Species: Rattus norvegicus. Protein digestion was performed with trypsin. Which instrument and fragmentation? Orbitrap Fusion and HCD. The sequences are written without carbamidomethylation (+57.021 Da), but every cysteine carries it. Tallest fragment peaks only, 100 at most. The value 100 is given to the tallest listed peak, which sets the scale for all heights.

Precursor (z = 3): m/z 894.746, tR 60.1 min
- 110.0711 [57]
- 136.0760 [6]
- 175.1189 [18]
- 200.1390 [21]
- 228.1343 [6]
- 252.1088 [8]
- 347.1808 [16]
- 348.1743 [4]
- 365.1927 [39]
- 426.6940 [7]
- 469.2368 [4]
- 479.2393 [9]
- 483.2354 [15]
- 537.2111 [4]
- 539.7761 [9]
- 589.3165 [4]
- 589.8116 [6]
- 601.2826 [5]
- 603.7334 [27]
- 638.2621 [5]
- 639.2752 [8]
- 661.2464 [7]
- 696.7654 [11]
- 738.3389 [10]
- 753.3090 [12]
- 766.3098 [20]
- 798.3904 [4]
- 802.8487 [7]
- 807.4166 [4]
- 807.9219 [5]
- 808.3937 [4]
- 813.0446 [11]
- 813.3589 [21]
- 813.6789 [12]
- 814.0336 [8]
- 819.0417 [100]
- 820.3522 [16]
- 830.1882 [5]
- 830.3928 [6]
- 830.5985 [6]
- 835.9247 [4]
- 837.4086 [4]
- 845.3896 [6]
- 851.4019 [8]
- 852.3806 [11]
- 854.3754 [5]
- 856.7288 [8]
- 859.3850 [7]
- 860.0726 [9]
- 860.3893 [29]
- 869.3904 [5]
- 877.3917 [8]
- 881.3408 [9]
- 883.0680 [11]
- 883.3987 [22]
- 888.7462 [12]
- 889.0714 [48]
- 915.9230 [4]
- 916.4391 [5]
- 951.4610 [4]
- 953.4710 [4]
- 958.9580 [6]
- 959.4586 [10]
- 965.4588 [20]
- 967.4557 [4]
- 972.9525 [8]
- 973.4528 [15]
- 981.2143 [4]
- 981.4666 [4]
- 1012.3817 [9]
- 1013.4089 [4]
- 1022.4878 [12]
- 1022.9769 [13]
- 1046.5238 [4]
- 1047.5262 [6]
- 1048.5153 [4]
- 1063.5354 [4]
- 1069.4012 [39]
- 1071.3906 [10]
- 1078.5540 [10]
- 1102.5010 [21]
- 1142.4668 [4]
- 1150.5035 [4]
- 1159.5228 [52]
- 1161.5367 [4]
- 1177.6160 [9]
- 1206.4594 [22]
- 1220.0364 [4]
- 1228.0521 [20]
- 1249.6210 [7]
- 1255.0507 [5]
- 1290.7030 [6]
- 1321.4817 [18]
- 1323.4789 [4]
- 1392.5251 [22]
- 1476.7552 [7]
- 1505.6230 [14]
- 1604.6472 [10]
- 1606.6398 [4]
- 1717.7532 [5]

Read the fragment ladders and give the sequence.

The neutral mass is 2681.216 Da for the 3+ precursor at m/z 894.746.

y ions in order from the C-terminus, measured from water plus a proton (19.018):
y1 175.1189: +156.1011 = R
y? 537.2111: +362.0922 = an unread stretch
y? 638.2621: +101.0510 = T
y? 766.3098: +128.0477 = Q
y? 881.3408: +115.0310 = D
y? 1012.3817: +131.0409 = M
y? 1069.4012: +57.0195 = G
y? 1206.4594: +137.0582 = H
y? 1321.4817: +115.0223 = D
y? 1392.5251: +71.0434 = A
y? 1505.6230: +113.0979 = L/I
Going from the last y ion to the whole peptide (MH+): 1176.60 = an unread stretch

Series: b; read from: N-terminus; start: a proton (1.007):
b2 228.1343: +227.1270 = a mass that would fit A + R, or L/I + N, or Q + V
b3 365.1927: +137.0584 = H
b4 479.2393: +114.0466 = N
b5 639.2752: +160.0359 = C(+57.02)
b6 738.3389: +99.0637 = V
b7 852.3806: +114.0417 = N
b8 965.4588: +113.0782 = L/I
b9 1078.5540: +113.0952 = L/I
b10 1177.6160: +99.0620 = V
b11 1290.7030: +113.0870 = L/I
b13 1476.7552: +186.0522 = a mass that would fit A + D, or E + G

Reading, N- to C-terminus: <gap 227.1270>HNCVNLLVLADHGMDQT<gap 362.0922>R (unresolved stretches are given as masses). Any L could be I.

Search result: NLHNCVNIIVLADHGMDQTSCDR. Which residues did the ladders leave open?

- NL: calculated 227.127, observed 227.1270
- SC(cam)D: calculated 362.090, observed 362.0922
The whole peptide comes to 2681.211 Da, against 2681.216 measured.

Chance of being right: 0.99
Annotated peaks: {"110.0711": "imm(H)", "175.1189": "y1", "200.1390": "a2", "228.1343": "b2", "252.1088": "int(HN)", "347.1808": "b3-H2O", "365.1927": "b3", "426.6940": "b7^2", "479.2393": "b4", "483.2354": "b8^2", "537.2111": "y4", "539.7761": "b9^2", "589.3165": "b10^2", "603.7334": "y10^2", "638.2621": "y5", "639.2752": "b5", "661.2464": "y11^2", "696.7654": "y12^2", "738.3389": "b6", "753.3090": "y13^2", "766.3098": "y6", "802.8487": "y14^2", "807.4166": "b14^2", "807.9219": "b14^2 13C", "835.9247": "b15^2", "852.3806": "b7", "856.7288": "y22^3", "859.3850": "y15^2", "881.3408": "y7", "888.7462": "parent-H2O^3", "889.0714": "parent-NH3^3", "915.9230": "y16^2", "958.9580": "b17^2", "959.4586": "b17^2 13C", "965.4588": "b8", "972.9525": "y17^2", "973.4528": "y17^2 13C", "1012.3817": "y8", "1022.4878": "y18^2", "1022.9769": "b18^2", "1069.4012": "y9", "1078.5540": "b9", "1102.5010": "y19^2", "1150.5035": "y20-H2O^2", "1159.5228": "y20^2", "1177.6160": "b10", "1206.4594": "y10", "1228.0521": "y21^2", "1290.7030": "b11", "1321.4817": "y11", "1392.5251": "y12", "1476.7552": "b13", "1505.6230": "y13", "1717.7532": "y15"}